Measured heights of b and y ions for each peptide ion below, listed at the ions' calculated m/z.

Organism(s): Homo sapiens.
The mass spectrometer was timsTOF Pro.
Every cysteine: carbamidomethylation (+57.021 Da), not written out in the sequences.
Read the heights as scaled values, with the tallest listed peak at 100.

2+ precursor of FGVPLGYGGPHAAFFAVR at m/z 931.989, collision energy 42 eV
304.166 26 b3
345.224 94 y3
401.218 33 b4
492.293 87 y4
514.302 56 b5
571.324 51 b6
639.361 77 y5
710.398 100 y6
734.387 30 b7
781.436 83 y7
791.409 37 b8
848.430 13 b9
918.494 60 y8
1015.547 67 y9
1072.569 25 y10
1082.542 61 b11
1129.590 26 y11
1224.616 24 b13
1292.653 11 y12
1349.675 25 y13
1462.759 56 y14
1559.812 40 y15

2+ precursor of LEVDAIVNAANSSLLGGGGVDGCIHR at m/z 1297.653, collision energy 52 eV
342.202 45 b3
425.262 53 y3
528.266 45 b5
585.293 28 y4
641.350 99 b6
642.314 43 y5
740.419 30 b7
757.341 52 y6
854.462 46 b8
925.499 71 b9
970.452 44 y9
1027.474 51 y10
1084.495 34 y11
1197.579 100 y12
1197.611 24 b12
1284.643 48 b13
1310.663 37 y13
1484.727 71 y15
1567.833 24 b16

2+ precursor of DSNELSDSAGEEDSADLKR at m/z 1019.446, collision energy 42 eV
416.298 81 y3
446.152 100 b4
559.236 35 b5
602.362 51 y5
804.421 16 y7
919.364 61 b9
1062.506 56 y9
1119.528 21 y10
1277.597 29 y12

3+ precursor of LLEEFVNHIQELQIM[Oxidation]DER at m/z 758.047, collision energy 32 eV
227.175 95 b2
304.162 47 y2
356.218 68 b3
404.187 66 y6++
419.188 67 y3
460.729 84 y7++
485.261 66 b4
566.224 28 y4
612.325 79 b10++
632.329 55 b5
645.822 55 y10++
676.846 44 b11++
679.308 76 y5
714.351 49 y11++
731.397 44 b6
771.372 35 y12++
797.417 54 b13++
807.367 95 y6
820.907 65 y13++
894.441 70 y14++
920.451 48 y7
927.477 98 b15++
958.962 96 y15++
982.499 44 b8
1023.483 100 y16++
1049.493 37 y8
1049.512 31 b17++
1080.026 66 y17++
1095.583 22 b9
1177.552 11 y9
1290.636 29 y10
1352.684 38 b11
1465.769 27 b12

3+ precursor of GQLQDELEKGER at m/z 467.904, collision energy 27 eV
304.162 100 y2
361.183 67 y3
430.727 11 y7++
488.241 65 y8++
489.278 43 y4
552.270 80 y9++
608.812 81 y10++
618.321 66 y5
671.299 38 b6
731.405 31 y6
860.447 31 y7
975.474 11 y8

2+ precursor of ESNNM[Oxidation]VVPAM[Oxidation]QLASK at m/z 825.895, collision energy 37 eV
305.182 46 y3
331.125 18 b3
418.266 38 y4
445.168 17 b4
546.325 9 y5
592.203 51 b5
691.272 19 b6
693.360 31 y6
764.397 7 y7
790.340 28 b7
861.450 100 y8
958.430 19 b9
960.518 46 y9
1059.587 48 y10
1206.622 28 y11
1320.665 16 y12

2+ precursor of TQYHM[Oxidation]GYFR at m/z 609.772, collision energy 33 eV
230.114 25 b2
322.187 29 y2
393.177 20 b3
485.251 9 y3
530.236 36 b4
542.272 100 y4
677.271 8 b5
689.308 39 y5
826.366 28 y6
897.356 9 b7
989.430 17 y7
1044.424 10 b8

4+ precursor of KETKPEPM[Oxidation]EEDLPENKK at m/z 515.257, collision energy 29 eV
258.145 19 b2
275.208 17 y2
308.177 31 y5++
357.195 14 b6++
359.193 17 b3
364.719 11 y6++
389.251 22 y3
405.721 12 b7++
479.239 25 b8++
487.287 19 b4
518.293 34 y4
543.760 31 b9++
584.340 12 b5
608.282 12 b10++
615.346 100 y5
624.792 19 y10++
665.795 26 b11++
673.319 13 y11++
713.383 19 b6
722.337 6 b12++
728.430 10 y6
786.367 17 y13++
810.436 10 b7
843.457 14 y7
850.414 5 y14++
957.471 8 b8
965.459 2 y16++
972.500 11 y8

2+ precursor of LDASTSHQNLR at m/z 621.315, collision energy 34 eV
229.118 78 b2
288.203 40 y2
300.155 71 b3
387.187 52 b4
402.246 49 y3
530.305 75 y4
667.363 80 y5
712.326 34 b7
754.395 100 y6
840.385 28 b8
855.443 69 y7
942.475 31 y8
954.428 24 b9
1013.512 36 y9
1128.539 14 y10

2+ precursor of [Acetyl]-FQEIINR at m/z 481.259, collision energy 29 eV
289.162 26 y2
318.145 29 b2
402.246 100 y3
447.187 21 b3
515.330 24 y4
560.271 15 b4
644.373 37 y5
673.356 10 b5

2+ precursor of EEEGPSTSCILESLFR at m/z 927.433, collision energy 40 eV
259.092 84 b2
322.187 69 y2
435.271 37 y3
445.157 36 b4
522.303 100 y4
629.241 55 b6
651.346 33 y5
764.430 92 y6
877.514 14 y7
1037.545 45 y8
1090.436 58 b10
1124.577 58 y9
1203.520 18 b11
1225.625 14 y10
1312.657 16 y11
1466.731 16 y13

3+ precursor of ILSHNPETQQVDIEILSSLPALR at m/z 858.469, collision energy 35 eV
288.203 35 y2
359.240 20 y3
456.293 59 y4
485.308 28 y9++
510.759 33 b9++
549.830 39 y10++
565.309 5 b5
569.377 35 y5
574.788 20 b10++
606.372 25 y11++
624.323 27 b11++
656.409 87 y6
681.836 79 b12++
738.378 17 b13++
743.441 77 y7
777.448 30 y14++
791.405 31 b7
802.899 100 b14++
856.525 73 y8
859.441 38 b15++
892.452 15 b8
915.983 19 b16++
959.499 24 b17++
969.609 34 y9
1003.015 25 b18++
1020.511 11 b9
1059.557 35 b19++
1098.652 15 y10
1148.569 32 b10
1211.736 19 y11
1247.638 5 b11
1326.763 18 y12
1362.665 12 b12

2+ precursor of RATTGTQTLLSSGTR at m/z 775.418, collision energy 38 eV
329.193 100 b3
430.241 83 b4
507.252 48 y5
588.310 55 b6
716.369 47 b7
733.420 53 y7
817.416 74 b8
834.468 12 y8
930.500 49 b9
962.527 23 y9
1043.584 66 b10
1063.574 35 y10
1120.596 27 y11
1130.616 70 b11
1274.670 12 b13
1322.691 11 y13
1375.718 68 b14
1393.728 24 y14